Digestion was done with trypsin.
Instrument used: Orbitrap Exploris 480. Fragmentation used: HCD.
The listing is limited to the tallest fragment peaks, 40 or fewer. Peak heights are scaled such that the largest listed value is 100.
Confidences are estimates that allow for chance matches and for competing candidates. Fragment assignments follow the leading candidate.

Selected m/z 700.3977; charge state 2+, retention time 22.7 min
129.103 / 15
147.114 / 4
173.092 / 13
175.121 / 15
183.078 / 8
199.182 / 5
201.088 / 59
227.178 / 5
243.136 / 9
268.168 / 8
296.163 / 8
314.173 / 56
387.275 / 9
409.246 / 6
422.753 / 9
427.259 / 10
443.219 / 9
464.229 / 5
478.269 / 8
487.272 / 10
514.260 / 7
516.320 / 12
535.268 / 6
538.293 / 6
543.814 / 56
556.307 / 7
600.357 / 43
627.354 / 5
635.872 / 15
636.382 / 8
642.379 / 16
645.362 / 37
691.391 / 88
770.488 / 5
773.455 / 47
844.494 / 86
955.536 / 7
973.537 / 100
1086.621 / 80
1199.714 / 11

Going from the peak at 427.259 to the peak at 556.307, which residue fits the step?
The difference is 129.048, which corresponds to glutamate (E), residue mass 129.043.

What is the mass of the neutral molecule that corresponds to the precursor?
1398.781 Da, from (m/z − 1.00728) × 2.

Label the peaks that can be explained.
175.121 (y1), 387.275 (y3), 516.320 (y4), 645.362 (y5), 773.455 (y6), 844.494 (y7), 422.753 (y7++), 973.537 (y8), 487.272 (y8++), 1086.621 (y9), 543.814 (y9++), 1199.714 (y10), 600.357 (y10++), 635.872 (y11++), 201.088 (b2), 314.173 (b3), 427.259 (b4), 556.307 (b5), 627.354 (y5-H2O), 955.536 (y8-H2O), 478.269 (y8-H2O++), 183.078 (b2-H2O), 296.163 (b3-H2O), 409.246 (b4-H2O), 538.293 (b5-H2O), 173.092 (a2), 691.391 (prec-H2O++), 199.182 (int(IL-CO)), 227.178 (int(IL)), 243.136 (int(LE))

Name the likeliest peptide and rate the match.
* EAILEAKEEVLR (prob. 99%)

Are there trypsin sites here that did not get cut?
Missed cleavages: 1; C-terminal to K7.

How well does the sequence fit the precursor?
Theoretical m/z = 700.3932, thus error = +6.4 ppm.